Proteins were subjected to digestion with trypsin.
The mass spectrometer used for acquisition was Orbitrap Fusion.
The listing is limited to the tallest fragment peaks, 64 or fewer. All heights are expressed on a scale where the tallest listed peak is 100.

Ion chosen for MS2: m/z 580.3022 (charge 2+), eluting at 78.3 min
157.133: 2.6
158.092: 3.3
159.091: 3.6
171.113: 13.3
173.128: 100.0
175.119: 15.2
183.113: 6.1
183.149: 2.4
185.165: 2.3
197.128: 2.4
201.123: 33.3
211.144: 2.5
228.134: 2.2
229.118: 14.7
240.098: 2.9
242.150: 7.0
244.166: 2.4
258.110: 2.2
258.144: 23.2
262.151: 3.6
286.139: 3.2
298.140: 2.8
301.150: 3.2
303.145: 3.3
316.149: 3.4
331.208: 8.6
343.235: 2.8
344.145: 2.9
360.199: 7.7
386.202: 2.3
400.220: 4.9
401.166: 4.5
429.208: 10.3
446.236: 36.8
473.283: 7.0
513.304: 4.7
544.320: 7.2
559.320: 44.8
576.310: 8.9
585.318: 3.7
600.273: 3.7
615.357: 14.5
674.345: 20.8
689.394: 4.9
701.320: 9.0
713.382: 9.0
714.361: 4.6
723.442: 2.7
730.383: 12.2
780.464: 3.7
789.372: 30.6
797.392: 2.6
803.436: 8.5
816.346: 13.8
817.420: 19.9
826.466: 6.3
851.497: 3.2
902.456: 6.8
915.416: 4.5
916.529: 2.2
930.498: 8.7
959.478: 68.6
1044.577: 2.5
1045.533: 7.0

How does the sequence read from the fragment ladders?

The precursor ion at m/z 580.3022 carries charge 2+, so its neutral mass is 1158.590 Da.

y ions: C-terminus first, starting mass water plus a proton (19.018):
y1 175.119: +156.101 = R
y2 262.151: +87.032 = S
y4 446.236: +184.085 = a gap that fits P + S (order open)
y5 559.320: +113.084 = L/I
y6 674.345: +115.025 = D
y7 789.372: +115.027 = D
y8 902.456: +113.084 = L/I
y9 959.478: +57.022 = G
From the last y ion to the intact peptide (MH+): 200.12 = a gap that fits L/I + S, or T + V (order open)

b series (read from the N-terminus; start 1.007, a proton):
b2 201.123: +200.116 = a gap that fits L/I + S, or T + V (order open)
b3 258.144: +57.021 = G
b 714.361: +456.217 = unidentified residues

Putting the steps together: <gap 200.116>GLDDL<gap 184.085>SR. This is not a full sequence. Each L may be isoleucine.

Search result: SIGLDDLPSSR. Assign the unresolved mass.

The gap of 200.116 is SI, calculated 200.116.
The gap of 184.085 is PS, calculated 184.085.
The whole peptide comes to 1158.588 Da, against 1158.590 measured.

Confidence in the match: confident, 99%
Matched peaks: 175.119 [y1]; 262.151 [y2]; 446.236 [y4]; 559.320 [y5]; 674.345 [y6]; 789.372 [y7]; 902.456 [y8]; 959.478 [y9]; 201.123 [b2]; 258.144 [b3]; 714.361 [b7]; 158.092 [y1-17]; 429.208 [y4-17]; 183.113 [b2-18]; 173.128 [a2]; 171.113 [int(IG)]; 183.149 [int(LP-28)]; 211.144 [int(LP)]; 229.118 [int(LD)]; 286.139 [int(GLD)]; 344.145 [int(LDD)]; 401.166 [int(GLDD)]